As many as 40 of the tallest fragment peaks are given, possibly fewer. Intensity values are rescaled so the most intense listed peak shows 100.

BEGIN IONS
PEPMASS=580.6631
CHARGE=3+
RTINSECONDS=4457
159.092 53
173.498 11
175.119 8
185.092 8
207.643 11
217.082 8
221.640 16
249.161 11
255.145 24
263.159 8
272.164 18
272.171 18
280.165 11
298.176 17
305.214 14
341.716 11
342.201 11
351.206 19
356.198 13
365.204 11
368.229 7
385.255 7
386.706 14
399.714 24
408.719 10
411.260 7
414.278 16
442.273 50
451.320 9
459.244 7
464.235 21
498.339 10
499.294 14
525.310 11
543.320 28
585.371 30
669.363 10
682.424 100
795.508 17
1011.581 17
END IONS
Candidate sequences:
- [+304.2071]-HTWSELPSLLPR - 99%
Modified residues: a TMTpro tag on the N-terminus
Calculated monoisotopic mass: 1738.9691 Da
Precursor error: -0.9 ppm
Share of listed intensity explained: 85%
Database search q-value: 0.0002
From protein: Ectonucleoside triphosphate diphosphohydrolase 3 (Entpd3, A0A0G2K5S7)
Protein positions: 405-416
Organism: Rattus norvegicus
Precursor neutral mass: 1738.967 Da
Marked peaks: {"Imm-W": 159.092, "y1": 175.119, "int(PS)": 185.092, "int(SE)": 217.082, "b1^2": 221.640, "y2-NH3": 255.145, "b2-H2O^2": 263.159, "b2^2": 272.164, "y2": 272.171, "int(LPS-H2O)": 280.165, "int(LPS)": 298.176, "intact tag": 305.214, "y6^2": 341.716, "b3-H2O^2": 356.198, "b3^2": 365.204, "y3-NH3": 368.229, "y3": 385.255, "b4-H2O^2": 399.714, "b4^2": 408.719, "int(LPSL)": 411.260, "a1": 414.278, "b1": 442.273, "b5-H2O^2": 464.235, "y4": 498.339, "b2-H2O": 525.310, "b2": 543.320, "y5": 585.371, "b9-H2O^2": 669.363, "y6": 682.424, "y7": 795.508, "y9": 1011.581}

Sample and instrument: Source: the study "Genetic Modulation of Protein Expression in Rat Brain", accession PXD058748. Source species: Rattus norvegicus. Conditions of this sample: material: whole brain. Proteins were subjected to digestion with trypsin. Instrument and fragmentation method: Orbitrap Fusion, HCD.